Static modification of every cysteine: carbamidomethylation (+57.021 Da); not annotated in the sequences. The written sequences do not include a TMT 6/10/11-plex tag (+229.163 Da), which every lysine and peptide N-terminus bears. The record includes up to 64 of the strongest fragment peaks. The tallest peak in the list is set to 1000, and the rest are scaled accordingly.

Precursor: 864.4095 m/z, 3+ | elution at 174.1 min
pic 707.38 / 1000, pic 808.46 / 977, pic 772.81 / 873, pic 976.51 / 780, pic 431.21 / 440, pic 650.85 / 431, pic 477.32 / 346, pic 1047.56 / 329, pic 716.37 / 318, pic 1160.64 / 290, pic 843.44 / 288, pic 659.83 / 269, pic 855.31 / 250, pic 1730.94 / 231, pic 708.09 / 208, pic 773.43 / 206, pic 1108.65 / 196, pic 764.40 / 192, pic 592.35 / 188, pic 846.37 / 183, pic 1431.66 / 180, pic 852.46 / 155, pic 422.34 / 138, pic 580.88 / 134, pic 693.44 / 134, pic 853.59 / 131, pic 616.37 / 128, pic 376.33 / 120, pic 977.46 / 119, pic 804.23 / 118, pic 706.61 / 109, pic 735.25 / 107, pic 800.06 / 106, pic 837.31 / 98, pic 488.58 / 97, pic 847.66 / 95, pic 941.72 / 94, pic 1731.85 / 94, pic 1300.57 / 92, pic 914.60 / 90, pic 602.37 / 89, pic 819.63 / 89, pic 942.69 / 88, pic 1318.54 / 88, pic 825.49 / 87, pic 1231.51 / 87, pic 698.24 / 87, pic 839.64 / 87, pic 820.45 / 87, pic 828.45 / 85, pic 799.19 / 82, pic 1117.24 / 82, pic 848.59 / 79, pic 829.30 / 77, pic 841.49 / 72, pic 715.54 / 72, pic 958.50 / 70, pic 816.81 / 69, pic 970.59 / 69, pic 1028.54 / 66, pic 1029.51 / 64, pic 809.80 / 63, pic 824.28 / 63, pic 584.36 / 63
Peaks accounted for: 376.33 y1 | 422.34 a2 | 431.21 y6^2 | 477.32 y2 | 580.88 y9^2 | 592.35 y3 | 616.37 b8^2 | 650.85 b9-H2O^2 | 659.83 b9^2 | 707.38 y4 | 716.37 b10^2 | 764.40 y5 | 772.81 b11^2 | 808.46 b12^2 | 841.49 b5 | 843.44 y6-H2O | 914.60 b14^2 | 958.50 y7-H2O | 970.59 b6 | 976.51 y7 | 977.46 y7 isotope | 1047.56 y8 | 1108.65 b18^2 | 1160.64 y9 | 1231.51 b8 | 1300.57 b9-H2O | 1318.54 b9 | 1431.66 b10 | 1730.94 b13 | 1731.85 b13 isotope
Peptide candidates:
* GYFDEEM(+15.99)NSILADPGDDTK	99%
Bonds covered: 13 of 18
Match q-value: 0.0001
From protein: Epiplakin 1 (Eppk1, A0A8I6AHY5)
Protein's organism: Rattus norvegicus

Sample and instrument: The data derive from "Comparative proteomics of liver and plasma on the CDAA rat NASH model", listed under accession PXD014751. Species sampled: Rattus norvegicus. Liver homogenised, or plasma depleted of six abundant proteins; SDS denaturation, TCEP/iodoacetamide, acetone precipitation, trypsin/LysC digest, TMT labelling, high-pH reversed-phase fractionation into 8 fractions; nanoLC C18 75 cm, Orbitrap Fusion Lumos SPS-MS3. Digested with trypsin. Precursors were fragmented using CID; instrument: Orbitrap Fusion Lumos. Fragment tolerance: 0.5 m/z.